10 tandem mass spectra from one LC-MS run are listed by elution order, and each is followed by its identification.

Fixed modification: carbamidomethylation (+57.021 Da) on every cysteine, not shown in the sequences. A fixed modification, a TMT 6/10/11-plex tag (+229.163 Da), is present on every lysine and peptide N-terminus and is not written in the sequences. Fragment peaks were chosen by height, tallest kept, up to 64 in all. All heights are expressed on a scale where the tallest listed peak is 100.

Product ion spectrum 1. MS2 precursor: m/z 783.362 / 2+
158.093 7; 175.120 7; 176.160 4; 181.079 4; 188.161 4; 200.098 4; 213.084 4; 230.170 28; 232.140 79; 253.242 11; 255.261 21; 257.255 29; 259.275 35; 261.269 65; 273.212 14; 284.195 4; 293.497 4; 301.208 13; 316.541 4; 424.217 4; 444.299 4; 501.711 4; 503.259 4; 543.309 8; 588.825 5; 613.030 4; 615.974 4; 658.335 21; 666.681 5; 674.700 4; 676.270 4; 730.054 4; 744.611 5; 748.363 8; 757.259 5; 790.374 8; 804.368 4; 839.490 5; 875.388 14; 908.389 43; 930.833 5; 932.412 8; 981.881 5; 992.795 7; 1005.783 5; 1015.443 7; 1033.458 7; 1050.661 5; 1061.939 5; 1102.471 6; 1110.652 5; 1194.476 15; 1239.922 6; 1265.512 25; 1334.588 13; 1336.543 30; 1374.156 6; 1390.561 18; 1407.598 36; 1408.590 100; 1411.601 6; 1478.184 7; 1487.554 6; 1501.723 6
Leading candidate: AAGNDCGGTSVDGR
Certainty: secure, 99%
Other candidates: none in contention
Mods: only the fixed ones; Bond coverage: 10 of 13
Annotation:
158.093 7 <y1-NH3>; 175.120 7 <y1>; 176.160 4 <?>; 181.079 4 <?>; 188.161 4 <?>; 200.098 4 <?>; 213.084 4 <?>; 230.170 28 <intact tag>; 232.140 79 <y2>; 253.242 11 <?>; 255.261 21 <?>; 257.255 29 <?>; 259.275 35 <?>; 261.269 65 <?>; 273.212 14 <a1>; 284.195 4 <?>; 293.497 4 <?>; 301.208 13 <b1>; 316.541 4 <?>; 424.217 4 <?>; 444.299 4 <?>; 501.711 4 <?>; 503.259 4 <?>; 543.309 8 <b4>; 588.825 5 <?>; 613.030 4 <?>; 615.974 4 <?>; 658.335 21 <b5>; 666.681 5 <?>; 674.700 4 <?>; 676.270 4 <?>; 730.054 4 <?>; 744.611 5 <?>; 748.363 8 <y8>; 757.259 5 <?>; 790.374 8 <?>; 804.368 4 <?>; 839.490 5 <?>; 875.388 14 <b7>; 908.389 43 <y9>; 930.833 5 <?>; 932.412 8 <b8>; 981.881 5 <?>; 992.795 7 <?>; 1005.783 5 <?>; 1015.443 7 <b9-H2O>; 1033.458 7 <b9>; 1050.661 5 <?>; 1061.939 5 <?>; 1102.471 6 <b10-H2O>; 1110.652 5 <?>; 1194.476 15 <y12>; 1239.922 6 <?>; 1265.512 25 <y13>; 1334.588 13 <b12>; 1336.543 30 <?>; 1374.156 6 <?>; 1390.561 18 <?>; 1407.598 36 <?>; 1408.590 100 <?>; 1411.601 6 <?>; 1478.184 7 <?>; 1487.554 6 <?>; 1501.723 6 <?>

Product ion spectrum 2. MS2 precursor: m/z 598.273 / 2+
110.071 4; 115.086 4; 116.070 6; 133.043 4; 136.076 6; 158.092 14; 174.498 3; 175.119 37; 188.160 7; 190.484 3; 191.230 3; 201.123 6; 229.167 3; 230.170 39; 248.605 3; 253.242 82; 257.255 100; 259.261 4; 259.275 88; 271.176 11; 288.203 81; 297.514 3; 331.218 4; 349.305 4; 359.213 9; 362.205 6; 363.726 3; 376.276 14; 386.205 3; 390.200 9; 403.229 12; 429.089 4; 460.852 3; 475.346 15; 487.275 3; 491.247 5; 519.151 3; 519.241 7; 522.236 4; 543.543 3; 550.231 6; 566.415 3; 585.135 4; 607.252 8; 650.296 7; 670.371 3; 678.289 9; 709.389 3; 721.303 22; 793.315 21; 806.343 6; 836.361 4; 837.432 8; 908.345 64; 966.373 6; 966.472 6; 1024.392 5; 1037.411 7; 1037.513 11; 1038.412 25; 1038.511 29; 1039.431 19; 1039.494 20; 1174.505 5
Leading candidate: CCGADDLR
Certainty: secure, 99%
Other candidates: none in contention
Mods: only the fixed ones; Bond coverage: 7 of 7
Annotation:
110.071 4 <?>; 115.086 4 <?>; 116.070 6 <?>; 133.043 4 <C(cam) immonium>; 136.076 6 <?>; 158.092 14 <y1-NH3>; 174.498 3 <?>; 175.119 37 <y1>; 188.160 7 <?>; 190.484 3 <?>; 191.230 3 <?>; 201.123 6 <?>; 229.167 3 <?>; 230.170 39 <intact tag>; 248.605 3 <?>; 253.242 82 <?>; 257.255 100 <?>; 259.261 4 <?>; 259.275 88 <?>; 271.176 11 <y2-NH3>; 288.203 81 <y2>; 297.514 3 <?>; 331.218 4 <?>; 349.305 4 <?>; 359.213 9 <?>; 362.205 6 <a1>; 363.726 3 <?>; 376.276 14 <?>; 386.205 3 <y3-NH3>; 390.200 9 <b1>; 403.229 12 <y3>; 429.089 4 <?>; 460.852 3 <?>; 475.346 15 <?>; 487.275 3 <?>; 491.247 5 <?>; 519.151 3 <?>; 519.241 7 <?>; 522.236 4 <a2>; 543.543 3 <?>; 550.231 6 <b2>; 566.415 3 <?>; 585.135 4 <?>; 607.252 8 <b3>; 650.296 7 <a4>; 670.371 3 <?>; 678.289 9 <b4>; 709.389 3 <?>; 721.303 22 <?>; 793.315 21 <b5>; 806.343 6 <y7>; 836.361 4 <?>; 837.432 8 <?>; 908.345 64 <b6>; 966.373 6 <?>; 966.472 6 <?>; 1024.392 5 <?>; 1037.411 7 <?>; 1037.513 11 <?>; 1038.412 25 <?>; 1038.511 29 <?>; 1039.431 19 <?>; 1039.494 20 <?>; 1174.505 5 <?>

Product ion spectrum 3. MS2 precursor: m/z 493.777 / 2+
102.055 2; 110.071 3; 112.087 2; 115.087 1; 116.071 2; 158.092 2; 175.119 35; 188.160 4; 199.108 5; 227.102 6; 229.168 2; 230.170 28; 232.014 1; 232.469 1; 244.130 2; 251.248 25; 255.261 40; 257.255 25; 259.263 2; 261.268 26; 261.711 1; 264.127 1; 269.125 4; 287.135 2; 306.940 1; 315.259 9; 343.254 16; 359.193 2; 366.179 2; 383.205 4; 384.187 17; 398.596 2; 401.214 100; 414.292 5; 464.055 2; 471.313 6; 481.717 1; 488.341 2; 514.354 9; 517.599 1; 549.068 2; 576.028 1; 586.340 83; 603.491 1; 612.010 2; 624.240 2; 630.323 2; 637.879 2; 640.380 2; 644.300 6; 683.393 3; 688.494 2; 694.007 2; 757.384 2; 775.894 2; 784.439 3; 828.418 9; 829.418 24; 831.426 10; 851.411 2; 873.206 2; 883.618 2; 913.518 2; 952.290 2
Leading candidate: IAGDPER
Certainty: probable, 95%
Other candidates: none in contention
Mods: only the fixed ones; Bond coverage: 6 of 6
Annotation:
102.055 2 <E immonium>; 110.071 3 <?>; 112.087 2 <R-NH3 immonium>; 115.087 1 <?>; 116.071 2 <?>; 158.092 2 <y1-NH3>; 175.119 35 <y1>; 188.160 4 <?>; 199.108 5 <internal PE-CO>; 227.102 6 <internal PE>; 229.168 2 <?>; 230.170 28 <intact tag>; 232.014 1 <?>; 232.469 1 <?>; 244.130 2 <?>; 251.248 25 <?>; 255.261 40 <?>; 257.255 25 <?>; 259.263 2 <?>; 261.268 26 <?>; 261.711 1 <?>; 264.127 1 <?>; 269.125 4 <?>; 287.135 2 <y5++>; 306.940 1 <?>; 315.259 9 <a1>; 343.254 16 <b1>; 359.193 2 <?>; 366.179 2 <?>; 383.205 4 <y3-H2O>; 384.187 17 <y3-NH3>; 398.596 2 <?>; 401.214 100 <y3>; 414.292 5 <b2>; 464.055 2 <?>; 471.313 6 <b3>; 481.717 1 <?>; 488.341 2 <?>; 514.354 9 <?>; 517.599 1 <?>; 549.068 2 <?>; 576.028 1 <?>; 586.340 83 <b4>; 603.491 1 <?>; 612.010 2 <?>; 624.240 2 <?>; 630.323 2 <?>; 637.879 2 <?>; 640.380 2 <?>; 644.300 6 <y6>; 683.393 3 <b5>; 688.494 2 <?>; 694.007 2 <?>; 757.384 2 <?>; 775.894 2 <?>; 784.439 3 <?>; 828.418 9 <?>; 829.418 24 <?>; 831.426 10 <?>; 851.411 2 <?>; 873.206 2 <?>; 883.618 2 <?>; 913.518 2 <?>; 952.290 2 <?>

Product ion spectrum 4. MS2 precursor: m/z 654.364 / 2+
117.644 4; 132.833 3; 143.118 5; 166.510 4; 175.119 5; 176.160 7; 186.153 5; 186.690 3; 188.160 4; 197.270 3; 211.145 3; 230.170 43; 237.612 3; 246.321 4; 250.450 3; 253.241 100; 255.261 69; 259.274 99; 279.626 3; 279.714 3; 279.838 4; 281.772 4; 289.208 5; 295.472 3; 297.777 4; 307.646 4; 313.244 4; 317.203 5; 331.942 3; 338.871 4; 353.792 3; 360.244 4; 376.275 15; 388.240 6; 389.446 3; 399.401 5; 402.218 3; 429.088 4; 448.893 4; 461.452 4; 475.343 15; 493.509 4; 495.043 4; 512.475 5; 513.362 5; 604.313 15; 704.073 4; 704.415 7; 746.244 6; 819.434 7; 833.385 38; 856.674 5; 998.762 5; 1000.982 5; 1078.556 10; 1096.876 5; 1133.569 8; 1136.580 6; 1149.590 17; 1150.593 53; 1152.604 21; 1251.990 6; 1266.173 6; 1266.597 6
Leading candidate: SATDNDVK
Certainty: secure, 98%
Other candidates: none in contention
Mods: only the fixed ones; Bond coverage: 6 of 7
Annotation:
117.644 4 <?>; 132.833 3 <?>; 143.118 5 <?>; 166.510 4 <?>; 175.119 5 <?>; 176.160 7 <?>; 186.153 5 <?>; 186.690 3 <?>; 188.160 4 <?>; 197.270 3 <?>; 211.145 3 <?>; 230.170 43 <intact tag>; 237.612 3 <?>; 246.321 4 <?>; 250.450 3 <?>; 253.241 100 <?>; 255.261 69 <?>; 259.274 99 <?>; 279.626 3 <?>; 279.714 3 <?>; 279.838 4 <?>; 281.772 4 <?>; 289.208 5 <a1>; 295.472 3 <?>; 297.777 4 <?>; 307.646 4 <?>; 313.244 4 <?>; 317.203 5 <b1>; 331.942 3 <?>; 338.871 4 <?>; 353.792 3 <?>; 360.244 4 <a2>; 376.275 15 <y1>; 388.240 6 <b2>; 389.446 3 <?>; 399.401 5 <?>; 402.218 3 <?>; 429.088 4 <?>; 448.893 4 <?>; 461.452 4 <?>; 475.343 15 <y2>; 493.509 4 <?>; 495.043 4 <?>; 512.475 5 <?>; 513.362 5 <?>; 604.313 15 <b4>; 704.073 4 <?>; 704.415 7 <y4>; 746.244 6 <?>; 819.434 7 <y5>; 833.385 38 <b6>; 856.674 5 <?>; 998.762 5 <?>; 1000.982 5 <?>; 1078.556 10 <?>; 1096.876 5 <?>; 1133.569 8 <?>; 1136.580 6 <?>; 1149.590 17 <?>; 1150.593 53 <?>; 1152.604 21 <?>; 1251.990 6 <?>; 1266.173 6 <?>; 1266.597 6 <?>

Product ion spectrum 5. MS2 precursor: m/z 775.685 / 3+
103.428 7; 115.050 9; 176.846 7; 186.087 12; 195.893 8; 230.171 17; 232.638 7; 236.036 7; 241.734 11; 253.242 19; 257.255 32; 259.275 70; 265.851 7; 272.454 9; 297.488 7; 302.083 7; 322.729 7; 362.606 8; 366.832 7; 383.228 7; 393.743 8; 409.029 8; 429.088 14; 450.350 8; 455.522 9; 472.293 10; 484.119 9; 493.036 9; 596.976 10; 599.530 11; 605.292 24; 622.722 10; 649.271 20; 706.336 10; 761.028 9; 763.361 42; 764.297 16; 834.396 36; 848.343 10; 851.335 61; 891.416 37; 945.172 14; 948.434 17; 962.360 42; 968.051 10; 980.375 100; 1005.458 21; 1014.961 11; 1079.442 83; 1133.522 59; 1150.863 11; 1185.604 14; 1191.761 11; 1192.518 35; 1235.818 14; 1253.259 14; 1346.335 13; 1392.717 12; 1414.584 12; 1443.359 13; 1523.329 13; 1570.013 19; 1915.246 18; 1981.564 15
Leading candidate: NTCTGAGGGQLVESDEQGCR
Certainty: secure, 99%
Other candidates: none in contention
Mods: only the fixed ones; Bond coverage: 13 of 19
Annotation:
103.428 7 <?>; 115.050 9 <internal GG>; 176.846 7 <?>; 186.087 12 <internal GQ>; 195.893 8 <?>; 230.171 17 <intact tag>; 232.638 7 <?>; 236.036 7 <?>; 241.734 11 <?>; 253.242 19 <?>; 257.255 32 <?>; 259.275 70 <?>; 265.851 7 <?>; 272.454 9 <?>; 297.488 7 <?>; 302.083 7 <?>; 322.729 7 <?>; 362.606 8 <?>; 366.832 7 <?>; 383.228 7 <?>; 393.743 8 <?>; 409.029 8 <?>; 429.088 14 <?>; 450.350 8 <?>; 455.522 9 <?>; 472.293 10 <?>; 484.119 9 <?>; 493.036 9 <?>; 596.976 10 <?>; 599.530 11 <?>; 605.292 24 <b3>; 622.722 10 <?>; 649.271 20 <y5>; 706.336 10 <b4>; 761.028 9 <?>; 763.361 42 <b5>; 764.297 16 <y6>; 834.396 36 <b6>; 848.343 10 <?>; 851.335 61 <y7>; 891.416 37 <b7>; 945.172 14 <?>; 948.434 17 <b8>; 962.360 42 <y8-H2O>; 968.051 10 <?>; 980.375 100 <y8>; 1005.458 21 <b9>; 1014.961 11 <?>; 1079.442 83 <y9>; 1133.522 59 <b10>; 1150.863 11 <?>; 1185.604 14 <?>; 1191.761 11 <?>; 1192.518 35 <y10>; 1235.818 14 <?>; 1253.259 14 <?>; 1346.335 13 <?>; 1392.717 12 <?>; 1414.584 12 <?>; 1443.359 13 <?>; 1523.329 13 <?>; 1570.013 19 <?>; 1915.246 18 <?>; 1981.564 15 <?>

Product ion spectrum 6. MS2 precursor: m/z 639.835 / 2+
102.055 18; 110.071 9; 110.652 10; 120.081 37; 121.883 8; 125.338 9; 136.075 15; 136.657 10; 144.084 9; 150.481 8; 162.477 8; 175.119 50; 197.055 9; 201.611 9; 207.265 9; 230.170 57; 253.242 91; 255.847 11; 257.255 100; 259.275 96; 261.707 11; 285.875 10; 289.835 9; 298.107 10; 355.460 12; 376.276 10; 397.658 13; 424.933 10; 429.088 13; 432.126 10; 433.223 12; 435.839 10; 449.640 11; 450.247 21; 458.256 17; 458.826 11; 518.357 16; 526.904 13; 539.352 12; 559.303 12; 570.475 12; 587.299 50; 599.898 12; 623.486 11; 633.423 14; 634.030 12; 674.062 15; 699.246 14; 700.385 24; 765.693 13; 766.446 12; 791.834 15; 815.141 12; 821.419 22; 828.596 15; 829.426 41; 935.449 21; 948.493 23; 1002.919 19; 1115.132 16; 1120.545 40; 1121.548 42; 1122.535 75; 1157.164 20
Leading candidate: NNELEFQR
Certainty: secure, 98%
Other candidates: none in contention
Mods: only the fixed ones; Bond coverage: 6 of 7
Annotation:
102.055 18 <E immonium>; 110.071 9 <?>; 110.652 10 <?>; 120.081 37 <F immonium>; 121.883 8 <?>; 125.338 9 <?>; 136.075 15 <?>; 136.657 10 <?>; 144.084 9 <?>; 150.481 8 <?>; 162.477 8 <?>; 175.119 50 <y1>; 197.055 9 <?>; 201.611 9 <?>; 207.265 9 <?>; 230.170 57 <intact tag>; 253.242 91 <?>; 255.847 11 <?>; 257.255 100 <?>; 259.275 96 <?>; 261.707 11 <?>; 285.875 10 <?>; 289.835 9 <?>; 298.107 10 <?>; 355.460 12 <?>; 376.276 10 <?>; 397.658 13 <?>; 424.933 10 <?>; 429.088 13 <?>; 432.126 10 <?>; 433.223 12 <y3-NH3>; 435.839 10 <?>; 449.640 11 <?>; 450.247 21 <y3>; 458.256 17 <b2>; 458.826 11 <?>; 518.357 16 <?>; 526.904 13 <?>; 539.352 12 <?>; 559.303 12 <a3>; 570.475 12 <?>; 587.299 50 <b3>; 599.898 12 <?>; 623.486 11 <?>; 633.423 14 <?>; 634.030 12 <?>; 674.062 15 <?>; 699.246 14 <?>; 700.385 24 <b4>; 765.693 13 <?>; 766.446 12 <?>; 791.834 15 <?>; 815.141 12 <?>; 821.419 22 <y6>; 828.596 15 <?>; 829.426 41 <b5>; 935.449 21 <y7>; 948.493 23 <?>; 1002.919 19 <?>; 1115.132 16 <?>; 1120.545 40 <?>; 1121.548 42 <?>; 1122.535 75 <?>; 1157.164 20 <?>

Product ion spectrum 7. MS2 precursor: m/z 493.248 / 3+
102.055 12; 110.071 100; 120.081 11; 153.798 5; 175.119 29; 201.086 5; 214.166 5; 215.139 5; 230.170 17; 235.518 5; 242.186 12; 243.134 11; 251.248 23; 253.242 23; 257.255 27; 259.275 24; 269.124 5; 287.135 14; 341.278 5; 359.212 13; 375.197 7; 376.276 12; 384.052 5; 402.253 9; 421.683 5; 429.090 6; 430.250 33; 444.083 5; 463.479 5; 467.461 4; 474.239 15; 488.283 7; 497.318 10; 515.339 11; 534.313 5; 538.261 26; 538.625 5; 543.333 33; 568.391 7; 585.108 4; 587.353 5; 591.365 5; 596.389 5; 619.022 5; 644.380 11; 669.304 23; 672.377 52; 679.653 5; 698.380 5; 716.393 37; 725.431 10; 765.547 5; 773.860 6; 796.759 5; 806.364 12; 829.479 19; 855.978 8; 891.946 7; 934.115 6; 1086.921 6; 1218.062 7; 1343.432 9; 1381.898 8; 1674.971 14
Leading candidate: EALEHMYAER
Certainty: secure, 99%
Other candidates: none in contention
Mods: only the fixed ones; Bond coverage: 8 of 9
Annotation:
102.055 12 <E immonium>; 110.071 100 <H immonium>; 120.081 11 <?>; 153.798 5 <?>; 175.119 29 <y1>; 201.086 5 <internal AE>; 214.166 5 <?>; 215.139 5 <internal LE-CO>; 230.170 17 <intact tag>; 235.518 5 <?>; 242.186 12 <?>; 243.134 11 <internal LE>; 251.248 23 <?>; 253.242 23 <?>; 257.255 27 <?>; 259.275 24 <?>; 269.124 5 <?>; 287.135 14 <y2-NH3>; 341.278 5 <?>; 359.212 13 <b1>; 375.197 7 <y3>; 376.276 12 <?>; 384.052 5 <?>; 402.253 9 <a2>; 421.683 5 <?>; 429.090 6 <?>; 430.250 33 <b2>; 444.083 5 <?>; 463.479 5 <?>; 467.461 4 <?>; 474.239 15 <?>; 488.283 7 <?>; 497.318 10 <?>; 515.339 11 <a3>; 534.313 5 <?>; 538.261 26 <y4>; 538.625 5 <?>; 543.333 33 <b3>; 568.391 7 <?>; 585.108 4 <?>; 587.353 5 <?>; 591.365 5 <?>; 596.389 5 <?>; 619.022 5 <?>; 644.380 11 <a4>; 669.304 23 <y5>; 672.377 52 <b4>; 679.653 5 <?>; 698.380 5 <?>; 716.393 37 <?>; 725.431 10 <?>; 765.547 5 <?>; 773.860 6 <?>; 796.759 5 <?>; 806.364 12 <y6>; 829.479 19 <?>; 855.978 8 <?>; 891.946 7 <?>; 934.115 6 <?>; 1086.921 6 <?>; 1218.062 7 <?>; 1343.432 9 <?>; 1381.898 8 <?>; 1674.971 14 <?>

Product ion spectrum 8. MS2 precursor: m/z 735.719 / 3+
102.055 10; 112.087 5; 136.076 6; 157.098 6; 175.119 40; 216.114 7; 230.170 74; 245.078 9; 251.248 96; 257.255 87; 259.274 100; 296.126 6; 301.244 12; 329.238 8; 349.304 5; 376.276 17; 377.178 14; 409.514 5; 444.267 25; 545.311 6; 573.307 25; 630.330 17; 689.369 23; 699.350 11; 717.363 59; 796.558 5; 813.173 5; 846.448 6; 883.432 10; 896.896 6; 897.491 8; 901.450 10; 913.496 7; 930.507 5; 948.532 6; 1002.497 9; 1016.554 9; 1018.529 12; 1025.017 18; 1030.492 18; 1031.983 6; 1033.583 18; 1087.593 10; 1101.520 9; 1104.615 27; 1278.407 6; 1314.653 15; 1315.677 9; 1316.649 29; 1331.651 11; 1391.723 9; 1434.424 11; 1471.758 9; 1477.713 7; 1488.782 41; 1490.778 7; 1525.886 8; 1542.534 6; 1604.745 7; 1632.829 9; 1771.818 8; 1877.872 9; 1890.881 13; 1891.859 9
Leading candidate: VDEGSPSEAAGLKESDR
Certainty: secure, 99%
Other candidates: none in contention
Mods: only the fixed ones; Bond coverage: 12 of 16
Annotation:
102.055 10 <E immonium>; 112.087 5 <R-NH3 immonium>; 136.076 6 <?>; 157.098 6 <?>; 175.119 40 <y1>; 216.114 7 <?>; 230.170 74 <intact tag>; 245.078 9 <?>; 251.248 96 <?>; 257.255 87 <?>; 259.274 100 <?>; 296.126 6 <?>; 301.244 12 <a1>; 329.238 8 <b1>; 349.304 5 <?>; 376.276 17 <?>; 377.178 14 <y3>; 409.514 5 <?>; 444.267 25 <b2>; 545.311 6 <a3>; 573.307 25 <b3>; 630.330 17 <b4>; 689.369 23 <a5>; 699.350 11 <b5-H2O>; 717.363 59 <b5>; 796.558 5 <?>; 813.173 5 <?>; 846.448 6 <y5-NH3>; 883.432 10 <b7-H2O>; 896.896 6 <?>; 897.491 8 <?>; 901.450 10 <b7>; 913.496 7 <?>; 930.507 5 <?>; 948.532 6 <?>; 1002.497 9 <a8>; 1016.554 9 <y7-NH3>; 1018.529 12 <?>; 1025.017 18 <?>; 1030.492 18 <b8>; 1031.983 6 <?>; 1033.583 18 <y7>; 1087.593 10 <y8-NH3>; 1101.520 9 <b9>; 1104.615 27 <y8>; 1278.407 6 <?>; 1314.653 15 <?>; 1315.677 9 <?>; 1316.649 29 <?>; 1331.651 11 <?>; 1391.723 9 <y11>; 1434.424 11 <?>; 1471.758 9 <y12-NH3>; 1477.713 7 <?>; 1488.782 41 <y12>; 1490.778 7 <?>; 1525.886 8 <?>; 1542.534 6 <?>; 1604.745 7 <?>; 1632.829 9 <y14>; 1771.818 8 <?>; 1877.872 9 <?>; 1890.881 13 <?>; 1891.859 9 <?>

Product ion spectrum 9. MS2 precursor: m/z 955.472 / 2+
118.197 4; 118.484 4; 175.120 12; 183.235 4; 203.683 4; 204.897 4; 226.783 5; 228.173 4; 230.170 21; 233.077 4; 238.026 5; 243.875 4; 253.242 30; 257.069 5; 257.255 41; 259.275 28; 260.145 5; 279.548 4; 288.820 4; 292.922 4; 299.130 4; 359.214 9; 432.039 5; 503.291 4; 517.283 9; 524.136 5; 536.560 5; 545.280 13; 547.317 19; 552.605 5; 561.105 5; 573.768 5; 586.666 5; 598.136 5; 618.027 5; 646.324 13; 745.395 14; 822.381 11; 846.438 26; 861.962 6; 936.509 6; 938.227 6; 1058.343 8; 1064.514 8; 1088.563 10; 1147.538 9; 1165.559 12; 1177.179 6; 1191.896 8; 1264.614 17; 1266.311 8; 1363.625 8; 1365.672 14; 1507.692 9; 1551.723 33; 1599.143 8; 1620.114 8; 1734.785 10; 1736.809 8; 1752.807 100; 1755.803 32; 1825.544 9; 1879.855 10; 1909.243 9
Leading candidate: EGETVTIECDTTGIR
Certainty: secure, 99%
Other candidates: none in contention
Mods: only the fixed ones; Bond coverage: 8 of 14
Annotation:
118.197 4 <?>; 118.484 4 <?>; 175.120 12 <y1>; 183.235 4 <?>; 203.683 4 <?>; 204.897 4 <?>; 226.783 5 <?>; 228.173 4 <?>; 230.170 21 <intact tag>; 233.077 4 <?>; 238.026 5 <?>; 243.875 4 <?>; 253.242 30 <?>; 257.069 5 <?>; 257.255 41 <?>; 259.275 28 <?>; 260.145 5 <?>; 279.548 4 <?>; 288.820 4 <?>; 292.922 4 <?>; 299.130 4 <?>; 359.214 9 <b1>; 432.039 5 <?>; 503.291 4 <?>; 517.283 9 <a3>; 524.136 5 <?>; 536.560 5 <?>; 545.280 13 <b3>; 547.317 19 <y5>; 552.605 5 <?>; 561.105 5 <?>; 573.768 5 <?>; 586.666 5 <?>; 598.136 5 <?>; 618.027 5 <?>; 646.324 13 <b4>; 745.395 14 <b5>; 822.381 11 <y7>; 846.438 26 <b6>; 861.962 6 <?>; 936.509 6 <?>; 938.227 6 <?>; 1058.343 8 <?>; 1064.514 8 <y9>; 1088.563 10 <b8>; 1147.538 9 <y10-H2O>; 1165.559 12 <y10>; 1177.179 6 <?>; 1191.896 8 <?>; 1264.614 17 <y11>; 1266.311 8 <?>; 1363.625 8 <b10>; 1365.672 14 <y12>; 1507.692 9 <?>; 1551.723 33 <y14>; 1599.143 8 <?>; 1620.114 8 <?>; 1734.785 10 <?>; 1736.809 8 <?>; 1752.807 100 <?>; 1755.803 32 <?>; 1825.544 9 <?>; 1879.855 10 <?>; 1909.243 9 <?>

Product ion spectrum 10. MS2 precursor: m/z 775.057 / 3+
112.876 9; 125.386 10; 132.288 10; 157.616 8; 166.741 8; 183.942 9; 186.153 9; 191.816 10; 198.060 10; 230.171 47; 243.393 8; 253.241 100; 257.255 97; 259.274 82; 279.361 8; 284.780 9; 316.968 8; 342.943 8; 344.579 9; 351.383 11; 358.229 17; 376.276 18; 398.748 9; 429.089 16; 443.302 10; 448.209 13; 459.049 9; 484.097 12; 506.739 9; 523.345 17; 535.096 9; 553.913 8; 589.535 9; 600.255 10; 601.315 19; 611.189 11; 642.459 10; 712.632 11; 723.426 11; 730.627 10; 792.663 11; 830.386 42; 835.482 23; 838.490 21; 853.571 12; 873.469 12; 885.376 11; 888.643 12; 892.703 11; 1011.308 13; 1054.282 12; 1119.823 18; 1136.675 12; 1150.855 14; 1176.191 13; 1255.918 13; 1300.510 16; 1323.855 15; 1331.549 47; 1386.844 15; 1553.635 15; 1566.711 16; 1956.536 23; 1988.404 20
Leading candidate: QQDGGDQEEDLREAFK
Certainty: probable, 90%
Other candidates: none in contention
Mods: only the fixed ones; Bond coverage: 7 of 15
Annotation:
112.876 9 <?>; 125.386 10 <?>; 132.288 10 <?>; 157.616 8 <?>; 166.741 8 <?>; 183.942 9 <?>; 186.153 9 <?>; 191.816 10 <?>; 198.060 10 <?>; 230.171 47 <intact tag>; 243.393 8 <?>; 253.241 100 <?>; 257.255 97 <?>; 259.274 82 <?>; 279.361 8 <?>; 284.780 9 <?>; 316.968 8 <?>; 342.943 8 <?>; 344.579 9 <?>; 351.383 11 <?>; 358.229 17 <b1>; 376.276 18 <y1>; 398.748 9 <?>; 429.089 16 <?>; 443.302 10 <?>; 448.209 13 <?>; 459.049 9 <?>; 484.097 12 <?>; 506.739 9 <?>; 523.345 17 <y2>; 535.096 9 <?>; 553.913 8 <?>; 589.535 9 <?>; 600.255 10 <?>; 601.315 19 <b3>; 611.189 11 <?>; 642.459 10 <?>; 712.632 11 <?>; 723.426 11 <y4>; 730.627 10 <?>; 792.663 11 <?>; 830.386 42 <b6>; 835.482 23 <?>; 838.490 21 <?>; 853.571 12 <?>; 873.469 12 <?>; 885.376 11 <?>; 888.643 12 <?>; 892.703 11 <?>; 1011.308 13 <?>; 1054.282 12 <?>; 1119.823 18 <?>; 1136.675 12 <?>; 1150.855 14 <?>; 1176.191 13 <?>; 1255.918 13 <?>; 1300.510 16 <?>; 1323.855 15 <?>; 1331.549 47 <b10>; 1386.844 15 <?>; 1553.635 15 <?>; 1566.711 16 <?>; 1956.536 23 <?>; 1988.404 20 <?>

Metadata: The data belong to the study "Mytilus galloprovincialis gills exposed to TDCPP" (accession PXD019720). The sample was prepared from Mytilus galloprovincialis. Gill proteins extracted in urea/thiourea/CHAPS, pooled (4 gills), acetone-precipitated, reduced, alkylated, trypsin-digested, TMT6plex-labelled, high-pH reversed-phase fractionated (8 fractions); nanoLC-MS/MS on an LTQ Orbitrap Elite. Proteolysis: trypsin. The mass spectrometer was LTQ Orbitrap Elite.